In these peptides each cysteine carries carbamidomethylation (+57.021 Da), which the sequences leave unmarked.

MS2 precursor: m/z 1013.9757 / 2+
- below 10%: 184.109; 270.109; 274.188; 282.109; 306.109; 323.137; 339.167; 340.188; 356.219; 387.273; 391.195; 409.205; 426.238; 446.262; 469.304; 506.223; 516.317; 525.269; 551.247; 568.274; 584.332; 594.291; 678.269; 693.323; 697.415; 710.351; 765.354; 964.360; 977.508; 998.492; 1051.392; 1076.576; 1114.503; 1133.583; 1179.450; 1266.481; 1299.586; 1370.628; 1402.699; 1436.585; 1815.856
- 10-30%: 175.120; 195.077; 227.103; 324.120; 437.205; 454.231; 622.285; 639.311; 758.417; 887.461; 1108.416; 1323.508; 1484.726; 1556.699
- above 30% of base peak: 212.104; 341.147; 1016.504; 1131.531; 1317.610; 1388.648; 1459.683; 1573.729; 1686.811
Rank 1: NPEINAAWDEENQEIVR, 99%
Calculated mass: 2025.9392 Da
Mass error: -1.2 ppm
Explained intensity: 81%
Backbone bonds with an ion: 14 of 16
Protein match: Dihydrolipoamide acetyltransferase component of pyruvate dehydrogenase complex (pdhC, A0ABY3Z3B4)
Location: 319-335
Observed mass: 2025.937 Da
Residues whose order the peaks leave open: N1-P2, N12-Q13
Fragment matches: {"y1": 175.120, "a2": 184.109, "b2-NH3": 195.077, "b2": 212.104, "internal PE": 227.103, "y2": 274.188, "b3-H2O": 323.137, "b3-NH3": 324.120, "internal PEI": 340.188, "b3": 341.147, "y3": 387.273, "a4": 426.238, "b4-NH3": 437.205, "b4": 454.231, "y4": 516.317, "internal PEINA": 525.269, "b5-NH3": 551.247, "b5": 568.274, "b6-NH3": 622.285, "b6": 639.311, "b7-NH3": 693.323, "b7": 710.351, "y6": 758.417, "y7": 887.461, "y8-H2O": 998.492, "y8": 1016.504, "y9-NH3": 1114.503, "y9": 1131.531, "y10": 1317.610, "y11-H2O": 1370.628, "y11": 1388.648, "y12": 1459.683, "y13-NH3": 1556.699, "y13": 1573.729, "y14": 1686.811, "y15": 1815.856}

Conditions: Sampled organism(s): Streptomyces rimosus subsp. rimosus. The sample: material: cells. Peptides were generated by digestion with trypsin. Instrument used: Q Exactive HF. The software merged each recognised isotope cluster into one peak at charge 1.